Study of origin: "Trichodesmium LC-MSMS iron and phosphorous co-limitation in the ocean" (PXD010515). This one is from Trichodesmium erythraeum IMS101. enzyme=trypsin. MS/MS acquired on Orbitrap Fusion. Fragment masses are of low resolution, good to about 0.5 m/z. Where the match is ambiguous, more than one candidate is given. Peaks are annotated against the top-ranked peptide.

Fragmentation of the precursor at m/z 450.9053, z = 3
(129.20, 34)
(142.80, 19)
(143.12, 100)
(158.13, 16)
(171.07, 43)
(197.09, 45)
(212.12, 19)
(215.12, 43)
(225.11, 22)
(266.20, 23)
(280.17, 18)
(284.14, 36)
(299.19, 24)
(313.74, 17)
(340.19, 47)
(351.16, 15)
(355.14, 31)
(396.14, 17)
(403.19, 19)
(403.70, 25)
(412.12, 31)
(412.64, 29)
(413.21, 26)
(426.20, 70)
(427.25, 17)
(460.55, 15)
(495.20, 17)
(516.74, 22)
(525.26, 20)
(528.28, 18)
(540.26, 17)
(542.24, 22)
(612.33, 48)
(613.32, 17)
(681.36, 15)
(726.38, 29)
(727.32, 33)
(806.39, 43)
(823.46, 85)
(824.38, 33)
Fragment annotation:
- y2++, 142.80
- a2, 143.12
- b2, 171.07
- y2-H2O, 266.20
- y2, 284.14
- y10+++, 351.16
- y3, 355.14
- y8-H2O++, 403.19
- y8++, 412.12
- y4, 426.20
- y4 isotope, 427.25
- y5, 525.26
- b5, 528.28
- y6, 612.33
- y6 isotope, 613.32
- y7, 726.38
- y8, 823.46
- y8 isotope, 824.38
Proposed peptide: AVELDPNSVAAHK
How sure: very strong
PTMs: none
Mass error: +0.1 ppm
From protein: TPR repeat (Tery_4723, Q10VN9)
Residues: 218-230
Residues the ladder does not order: A1-V2, L4-D5, H12-K13